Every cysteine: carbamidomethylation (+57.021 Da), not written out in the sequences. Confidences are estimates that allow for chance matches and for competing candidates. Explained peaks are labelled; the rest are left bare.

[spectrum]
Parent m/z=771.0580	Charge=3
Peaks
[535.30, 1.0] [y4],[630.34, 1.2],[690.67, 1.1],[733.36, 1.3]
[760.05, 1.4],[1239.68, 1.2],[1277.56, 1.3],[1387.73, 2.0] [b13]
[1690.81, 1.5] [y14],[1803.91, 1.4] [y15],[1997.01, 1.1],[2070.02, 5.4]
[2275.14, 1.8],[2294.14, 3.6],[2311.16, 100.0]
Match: LQGAHLTSILSHEEQMFVNR as its M+1 isotope [0.35]; alternatively LQGAHLTSILSHEEQ(+0.98)MFVNR [0.10]; alternatively LQ(+0.98)GAHLTSILSHEEQMFVNR [0.05]; alternatively none of these [0.50]
Precursor neutral mass: 2310.152 Da (M+1 peak)

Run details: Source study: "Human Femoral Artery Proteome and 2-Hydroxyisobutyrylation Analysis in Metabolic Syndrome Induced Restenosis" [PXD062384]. Organism of origin: Homo sapiens. Protease used: trypsin. For these measurements the instrument was timsTOF Pro. Fragment m/z values are singly charged equivalents where a charge could be assigned, and as recorded otherwise.